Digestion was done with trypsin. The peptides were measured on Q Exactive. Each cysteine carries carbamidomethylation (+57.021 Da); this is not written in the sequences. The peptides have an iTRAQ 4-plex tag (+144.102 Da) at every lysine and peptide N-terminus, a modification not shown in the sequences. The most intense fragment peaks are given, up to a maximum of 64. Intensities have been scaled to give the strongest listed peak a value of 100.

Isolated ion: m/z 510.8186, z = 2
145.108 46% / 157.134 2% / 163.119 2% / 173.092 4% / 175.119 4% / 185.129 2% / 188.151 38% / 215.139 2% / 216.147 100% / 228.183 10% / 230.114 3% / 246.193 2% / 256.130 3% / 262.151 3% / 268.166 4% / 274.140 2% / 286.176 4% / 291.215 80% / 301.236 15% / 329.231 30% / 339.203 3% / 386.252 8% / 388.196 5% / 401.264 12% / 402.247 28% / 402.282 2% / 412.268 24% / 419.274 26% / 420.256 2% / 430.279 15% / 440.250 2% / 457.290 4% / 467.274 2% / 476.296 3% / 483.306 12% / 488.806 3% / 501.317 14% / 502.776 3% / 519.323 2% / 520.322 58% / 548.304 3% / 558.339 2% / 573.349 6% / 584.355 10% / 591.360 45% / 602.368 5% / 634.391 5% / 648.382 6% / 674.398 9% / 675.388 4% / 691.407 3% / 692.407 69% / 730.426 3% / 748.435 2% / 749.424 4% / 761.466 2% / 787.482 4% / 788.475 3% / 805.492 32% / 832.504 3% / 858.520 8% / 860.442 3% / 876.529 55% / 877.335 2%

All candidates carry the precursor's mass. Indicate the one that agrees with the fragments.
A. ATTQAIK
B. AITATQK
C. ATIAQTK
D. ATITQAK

Select B (AITATQK). How many b and y ions does each candidate match? 4 for A, 12 for B, 8 for C and 6 for D.

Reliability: almost certain
Peak identities:
m/z 216.147: b1
m/z 291.215: y1
m/z 692.407: y5
m/z 520.322: y3
m/z 145.108: whole tag
m/z 591.360: y4
m/z 188.151: a1
m/z 805.492: y6
m/z 329.231: b2
m/z 402.247: y2-NH3
m/z 419.274: y2
m/z 412.268: b3-H2O
m/z 301.236: a2
m/z 430.279: b3
m/z 501.317: b4
m/z 401.264: y2-H2O
m/z 483.306: b4-H2O
m/z 584.355: b5-H2O
m/z 674.398: y5-H2O
m/z 573.349: y4-H2O
m/z 602.368: b5
m/z 173.092: internal TA
m/z 268.166: internal ITA-H2O
m/z 286.176: internal ITA
m/z 787.482: y6-H2O
m/z 256.130: internal TAT-H2O
m/z 230.114: internal TQ
m/z 730.426: b6
m/z 274.140: internal TAT
m/z 402.282: a3
m/z 215.139: internal IT